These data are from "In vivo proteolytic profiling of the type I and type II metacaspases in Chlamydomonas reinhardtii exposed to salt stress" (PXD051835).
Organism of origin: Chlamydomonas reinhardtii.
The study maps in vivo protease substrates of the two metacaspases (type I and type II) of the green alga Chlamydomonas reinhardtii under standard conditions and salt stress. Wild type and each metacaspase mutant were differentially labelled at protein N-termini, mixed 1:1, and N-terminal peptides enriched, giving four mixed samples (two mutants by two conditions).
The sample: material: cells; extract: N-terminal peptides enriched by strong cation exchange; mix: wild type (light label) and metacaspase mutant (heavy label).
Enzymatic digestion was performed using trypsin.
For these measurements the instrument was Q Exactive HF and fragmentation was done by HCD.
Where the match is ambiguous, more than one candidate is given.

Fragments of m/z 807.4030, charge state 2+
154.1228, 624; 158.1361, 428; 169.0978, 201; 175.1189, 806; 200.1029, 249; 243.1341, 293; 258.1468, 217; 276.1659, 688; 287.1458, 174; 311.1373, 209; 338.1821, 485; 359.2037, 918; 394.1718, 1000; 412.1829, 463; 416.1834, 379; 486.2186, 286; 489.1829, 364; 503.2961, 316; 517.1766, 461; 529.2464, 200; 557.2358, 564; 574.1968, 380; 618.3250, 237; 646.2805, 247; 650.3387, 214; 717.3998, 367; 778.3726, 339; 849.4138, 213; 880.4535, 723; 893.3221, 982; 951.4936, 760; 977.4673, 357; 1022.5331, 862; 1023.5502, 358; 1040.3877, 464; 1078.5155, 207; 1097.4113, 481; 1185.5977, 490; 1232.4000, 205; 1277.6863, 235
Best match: QGAATYAAYVDNLTR (secure)
Modified residues: none | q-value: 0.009 | Species: Chlamydomonas reinhardtii
Peak annotations:
1022.5331  y9
175.1189  y1
951.4936  y8
880.4535  y7
276.1659  y2
1185.5977  y10
412.1829  b5-NH3
717.3998  y6
503.2961  y4
200.1029  internal GAA
646.2805  b7-NH3
618.3250  y5
311.1373  b4-NH3